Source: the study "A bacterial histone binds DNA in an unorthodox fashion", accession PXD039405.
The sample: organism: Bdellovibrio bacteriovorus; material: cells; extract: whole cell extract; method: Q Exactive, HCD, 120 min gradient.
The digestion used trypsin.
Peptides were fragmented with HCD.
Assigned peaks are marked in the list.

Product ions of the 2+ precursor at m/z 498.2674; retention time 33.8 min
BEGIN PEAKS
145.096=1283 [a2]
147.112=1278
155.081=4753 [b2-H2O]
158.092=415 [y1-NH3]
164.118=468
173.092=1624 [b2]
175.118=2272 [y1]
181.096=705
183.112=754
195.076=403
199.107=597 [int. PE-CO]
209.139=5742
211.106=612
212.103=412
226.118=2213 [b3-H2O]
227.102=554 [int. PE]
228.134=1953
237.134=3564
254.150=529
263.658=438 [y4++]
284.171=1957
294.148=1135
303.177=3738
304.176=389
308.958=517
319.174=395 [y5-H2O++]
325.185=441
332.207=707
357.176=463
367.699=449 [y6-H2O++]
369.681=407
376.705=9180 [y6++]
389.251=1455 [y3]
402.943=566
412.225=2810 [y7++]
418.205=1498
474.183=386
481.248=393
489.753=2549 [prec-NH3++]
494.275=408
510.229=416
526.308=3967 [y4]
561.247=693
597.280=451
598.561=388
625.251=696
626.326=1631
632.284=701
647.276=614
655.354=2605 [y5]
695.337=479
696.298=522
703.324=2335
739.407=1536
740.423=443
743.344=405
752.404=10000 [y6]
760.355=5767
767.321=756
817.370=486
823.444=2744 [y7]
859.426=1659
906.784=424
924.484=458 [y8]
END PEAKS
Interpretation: ATAPEHTIR (secure, 99%)
Formula: C42H70N14O14
Calculated mass: 994.5196 Da
Intensity explained: 50%
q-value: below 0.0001
Taxon: Bdellovibrio bacteriovorus
Observed mass: 994.520 Da
Stretches of unproven order: T7-I8